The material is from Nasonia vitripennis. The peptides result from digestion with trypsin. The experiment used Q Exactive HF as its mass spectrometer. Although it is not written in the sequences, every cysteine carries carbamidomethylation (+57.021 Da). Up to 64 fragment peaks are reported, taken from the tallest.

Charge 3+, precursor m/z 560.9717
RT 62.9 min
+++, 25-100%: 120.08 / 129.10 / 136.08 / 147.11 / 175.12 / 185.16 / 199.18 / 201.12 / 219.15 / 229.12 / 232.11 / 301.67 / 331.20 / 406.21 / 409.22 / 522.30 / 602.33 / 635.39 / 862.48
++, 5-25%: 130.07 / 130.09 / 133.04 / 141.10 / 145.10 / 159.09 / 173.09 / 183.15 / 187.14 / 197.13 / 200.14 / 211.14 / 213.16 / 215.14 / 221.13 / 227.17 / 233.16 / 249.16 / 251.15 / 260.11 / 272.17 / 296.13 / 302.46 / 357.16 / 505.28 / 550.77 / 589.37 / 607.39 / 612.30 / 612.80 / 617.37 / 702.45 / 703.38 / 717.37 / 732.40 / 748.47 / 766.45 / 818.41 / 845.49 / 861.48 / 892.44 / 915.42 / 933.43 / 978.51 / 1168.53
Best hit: TGHLLLIDDTPVCVK (secure, 99%)
Modifications: only the fixed ones; Formula: C74H125N19O23S; Precursor mass error: +1.0 ppm; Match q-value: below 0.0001; Measured neutral mass: 1679.893 Da; Order not shown by the fragments: T1-H3, C13-V14
Identified fragments: 129.10 (y1-H2O); 130.09 (y1-NH3); 133.04 (immonium C(cam)); 147.11 (y1); 296.13 (b3); 301.67 (y5^2+); 357.16 (int(PVC)); 406.21 (y3); 409.22 (b4); 505.28 (y4); 522.30 (b5); 602.33 (y5); 607.39 (a6); 617.37 (b6-H2O); 635.39 (b6); 703.38 (y6); 748.47 (b7); 818.41 (y7); 845.49 (b8-H2O); 915.42 (y8-H2O); 933.43 (y8)